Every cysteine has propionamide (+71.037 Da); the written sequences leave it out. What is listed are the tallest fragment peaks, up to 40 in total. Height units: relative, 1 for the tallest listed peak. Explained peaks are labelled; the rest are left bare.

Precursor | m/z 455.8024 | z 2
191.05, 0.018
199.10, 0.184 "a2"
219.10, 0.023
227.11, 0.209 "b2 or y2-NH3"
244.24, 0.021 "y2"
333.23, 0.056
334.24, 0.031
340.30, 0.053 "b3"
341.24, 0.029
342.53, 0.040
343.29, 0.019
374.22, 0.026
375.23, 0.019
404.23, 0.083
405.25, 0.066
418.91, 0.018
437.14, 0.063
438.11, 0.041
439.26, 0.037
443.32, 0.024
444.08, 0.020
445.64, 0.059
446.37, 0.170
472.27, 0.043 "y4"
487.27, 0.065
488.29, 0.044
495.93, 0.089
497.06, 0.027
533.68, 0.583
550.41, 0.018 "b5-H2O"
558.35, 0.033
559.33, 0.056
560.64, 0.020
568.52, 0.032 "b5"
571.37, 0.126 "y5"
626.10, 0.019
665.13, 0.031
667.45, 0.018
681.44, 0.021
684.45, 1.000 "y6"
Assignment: LILVEVPK (confidence 99%)
Modified residues: none; Formula: C44H79N9O11; Calculated mass: 909.5899 Da; Matched intensity: 48%; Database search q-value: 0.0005; Neutral mass: 909.590 Da

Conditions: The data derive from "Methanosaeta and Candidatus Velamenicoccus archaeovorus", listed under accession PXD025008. Sample conditions: run type: fraction series; organism: Methanosaeta and Candidatus Velamenicoccus archaeovorus (enrichment culture); material: cells; medium: methanogenic medium with limonene as carbon source; extract: 10 000 S pellet (10kS cells); fraction: gel slice 10. Digestion protease: trypsin. Instrument and fragmentation method: LTQ Orbitrap Velos, CID. The fragment scans are low resolution (about ±0.5 m/z).